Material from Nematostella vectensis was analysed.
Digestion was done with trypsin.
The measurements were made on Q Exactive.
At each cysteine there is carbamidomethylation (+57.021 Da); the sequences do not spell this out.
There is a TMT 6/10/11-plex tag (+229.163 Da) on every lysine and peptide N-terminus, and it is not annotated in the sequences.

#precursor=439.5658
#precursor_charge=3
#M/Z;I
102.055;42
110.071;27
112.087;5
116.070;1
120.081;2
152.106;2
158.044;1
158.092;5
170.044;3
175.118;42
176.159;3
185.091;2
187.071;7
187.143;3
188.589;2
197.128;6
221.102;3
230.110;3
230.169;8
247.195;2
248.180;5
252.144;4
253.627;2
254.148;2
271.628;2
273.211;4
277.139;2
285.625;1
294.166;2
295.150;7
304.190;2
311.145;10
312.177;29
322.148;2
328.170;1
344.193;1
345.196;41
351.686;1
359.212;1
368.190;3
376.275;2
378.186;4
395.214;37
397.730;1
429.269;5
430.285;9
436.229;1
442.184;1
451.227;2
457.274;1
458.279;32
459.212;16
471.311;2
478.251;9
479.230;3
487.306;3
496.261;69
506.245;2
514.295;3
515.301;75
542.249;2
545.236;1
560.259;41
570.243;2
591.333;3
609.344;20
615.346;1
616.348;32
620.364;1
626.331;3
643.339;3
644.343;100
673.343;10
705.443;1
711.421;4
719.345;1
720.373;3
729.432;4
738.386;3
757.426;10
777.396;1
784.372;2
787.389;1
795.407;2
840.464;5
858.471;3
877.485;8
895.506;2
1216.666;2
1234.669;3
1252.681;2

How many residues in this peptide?
Number of residues: 9.

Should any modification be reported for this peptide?
Yes, modified as follows: oxidation on M7.

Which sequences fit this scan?
* DLGELTM[Oxidation]HR [99%]

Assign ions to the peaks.
b4+ = 644.343, b3+ = 515.301, y4-CH4SO+ = 496.261, y1+ = 175.118, E immonium = 102.055, y4+ = 560.259, b1+ = 345.196, y3-CH4SO+ = 395.214, b2+ = 458.279, a4+ = 616.348, y2+ = 312.177, H immonium = 110.071, y5-CH4SO+ = 609.344, y3+ = 459.212, b5+ = 757.426, y5+ = 673.343, a2+ = 430.285, cleaved tag = 230.169, int(GE) = 187.071, y2-NH3+ = 295.150, b6-H2O+ = 840.464, y1-NH3+ = 158.092, R-NH3 immonium = 112.087, a5+ = 729.432, b6+ = 858.471, a3+ = 487.306, y6-CH4SO+ = 738.386, b4-H2O+ = 626.331, y3++ = 230.110, y6-H2O+ = 784.372, y2-H2O+ = 294.166, y7-CH4SO+ = 795.407, y4-H2O++ = 271.628, y4-H2O+ = 542.249, y3-NH3+ = 442.184, y5-H2O++ = 328.170

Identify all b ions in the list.
b1, b2, b3, b4, b5 and b6.

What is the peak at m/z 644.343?
You are looking at b4+ at m/z 644.343, which corresponds to the first 4 residues (DLGE), charge 1+.

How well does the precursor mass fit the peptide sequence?
Calculated m/z 439.5659 implies an error of -0.1 ppm.

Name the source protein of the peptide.
Alpha actinin (NEMVEDRAFT_v1g206855, A7S4X0), residues 481 to 489; the same sequence is also encoded elsewhere (other genes: 1).